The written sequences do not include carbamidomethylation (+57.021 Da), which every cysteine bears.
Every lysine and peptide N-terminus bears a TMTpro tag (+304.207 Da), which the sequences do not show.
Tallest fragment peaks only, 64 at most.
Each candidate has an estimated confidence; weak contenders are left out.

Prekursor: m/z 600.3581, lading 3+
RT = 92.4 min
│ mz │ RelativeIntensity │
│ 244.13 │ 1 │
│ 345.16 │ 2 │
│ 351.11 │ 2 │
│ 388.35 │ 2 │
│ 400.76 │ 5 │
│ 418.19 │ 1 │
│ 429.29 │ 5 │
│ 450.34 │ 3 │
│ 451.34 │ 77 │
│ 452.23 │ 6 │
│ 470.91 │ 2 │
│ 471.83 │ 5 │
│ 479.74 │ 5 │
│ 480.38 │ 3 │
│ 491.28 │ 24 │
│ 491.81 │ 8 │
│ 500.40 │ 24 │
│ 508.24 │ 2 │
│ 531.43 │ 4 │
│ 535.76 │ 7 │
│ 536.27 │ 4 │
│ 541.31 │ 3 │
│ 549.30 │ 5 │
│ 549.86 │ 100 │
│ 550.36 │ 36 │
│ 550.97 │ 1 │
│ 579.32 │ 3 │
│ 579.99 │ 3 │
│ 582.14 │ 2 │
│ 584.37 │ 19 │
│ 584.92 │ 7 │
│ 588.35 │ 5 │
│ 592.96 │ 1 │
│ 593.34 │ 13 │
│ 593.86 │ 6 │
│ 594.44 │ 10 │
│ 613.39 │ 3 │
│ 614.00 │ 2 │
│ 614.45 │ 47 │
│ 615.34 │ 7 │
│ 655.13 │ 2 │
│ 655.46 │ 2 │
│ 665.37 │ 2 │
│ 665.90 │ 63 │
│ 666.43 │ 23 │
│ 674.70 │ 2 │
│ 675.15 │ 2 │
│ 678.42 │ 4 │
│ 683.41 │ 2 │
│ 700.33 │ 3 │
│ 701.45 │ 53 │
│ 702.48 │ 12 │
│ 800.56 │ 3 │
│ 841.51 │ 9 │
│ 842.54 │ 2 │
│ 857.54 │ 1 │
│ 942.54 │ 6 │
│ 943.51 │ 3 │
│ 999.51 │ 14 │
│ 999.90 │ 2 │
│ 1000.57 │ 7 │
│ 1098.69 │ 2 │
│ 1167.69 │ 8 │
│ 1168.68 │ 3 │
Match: ILFYTGVSYK (confidence 99%)
Monoisotopic mass: 1798.0526 Da; Precursor mass error: -0.1 ppm; Explained intensity: 76%; Cleavages seen: 8 of 9; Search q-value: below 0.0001; Source protein: Elongation factor G (fusA, A0ABY3WDV1); Position in protein: 31-40; Precursor neutral mass: 1798.052 Da
What each peak is:
mz,ion
451.34,y1 +K
614.45,y2 +Y
701.45,y3 +S
800.56,y4 +V
400.76,y4++
857.54,y5 +G
429.29,y5++
479.74,y6++ +T
531.43,b2 +IL
678.42,b3 +F
841.51,b4 +Y
942.54,b5 +T
471.83,b5++
999.51,b6 +G
500.40,b6++
1098.69,b7 +V
549.86,b7++
593.34,b8++ +S
683.41,y3-H2O
491.28,b6-H2O++
1167.69,b8-H2O
584.37,b8-H2O++
665.90,b9-H2O++
452.23,y1 M+1
615.34,y2 M+1
702.48,y3 M+1
842.54,b4 M+1
943.51,b5 M+1
1168.68,b8-H2O M+1

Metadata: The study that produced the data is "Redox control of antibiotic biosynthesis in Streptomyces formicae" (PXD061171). Material from Streptomyces formicae was analysed. The sample: material: whole-cell biomass; medium: SFM agar; time: 5 days growth. Digested with trypsin. Fragmentation: CID; instrument: Orbitrap Eclipse. Fragment tolerance: 0.5 m/z.